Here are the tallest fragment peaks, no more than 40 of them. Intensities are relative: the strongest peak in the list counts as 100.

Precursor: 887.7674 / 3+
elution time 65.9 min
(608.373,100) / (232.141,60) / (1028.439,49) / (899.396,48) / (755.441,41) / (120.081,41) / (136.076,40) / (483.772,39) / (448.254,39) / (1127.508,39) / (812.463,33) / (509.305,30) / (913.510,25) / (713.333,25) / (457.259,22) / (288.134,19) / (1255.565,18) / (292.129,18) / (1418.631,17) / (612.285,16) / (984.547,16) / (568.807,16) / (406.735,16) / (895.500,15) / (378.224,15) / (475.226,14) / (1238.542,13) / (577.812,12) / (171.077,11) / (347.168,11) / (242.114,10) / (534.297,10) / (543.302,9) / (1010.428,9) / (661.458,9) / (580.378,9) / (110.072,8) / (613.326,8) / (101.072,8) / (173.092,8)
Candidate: [+304.2071]-GFVFGTATSAYQVEGETHQDGR (confidence 0.99)
Modified residues: a TMTpro tag on the N-terminus | Precursor error: +0.5 ppm | Intensity explained: 75% | Cleavages seen: 16 of 21 | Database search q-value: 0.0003 | Observed mass: 2660.280 Da
Fragment annotation:
(608.373,100) = b3 / (232.141,60) = y2 / (1028.439,49) = y9 / (899.396,48) = y8 / (755.441,41) = b4 / (120.081,41) = F immonium / (136.076,40) = Y immonium / (483.772,39) = ? / (448.254,39) = ? / (1127.508,39) = y10 / (812.463,33) = b5 / (509.305,30) = b2 / (913.510,25) = b6 / (713.333,25) = y6 / (457.259,22) = ? / (288.134,19) = ? / (1255.565,18) = y11 / (292.129,18) = internal-YQ / (1418.631,17) = y12 / (612.285,16) = y5 / (984.547,16) = b7 / (568.807,16) = ? / (406.735,16) = ? / (895.500,15) = b6-H2O / (378.224,15) = ? / (475.226,14) = y4 / (1238.542,13) = y11-NH3 / (577.812,12) = ? / (171.077,11) = ? / (347.168,11) = y3 / (242.114,10) = ? / (534.297,10) = ? / (543.302,9) = ? / (1010.428,9) = y9-H2O / (661.458,9) = ? / (580.378,9) = a3 / (110.072,8) = H immonium / (613.326,8) = ? / (101.072,8) = Q immonium / (173.092,8) = internal-TA

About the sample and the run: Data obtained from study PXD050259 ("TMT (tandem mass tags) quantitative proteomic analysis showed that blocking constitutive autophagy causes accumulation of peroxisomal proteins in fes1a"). Taxonomy: Arabidopsis thaliana. Sample details: material: seedlings; medium: MS solid medium. Proteins were subjected to digestion with trypsin. MS2 spectra: HCD, acquired on Q Exactive HF.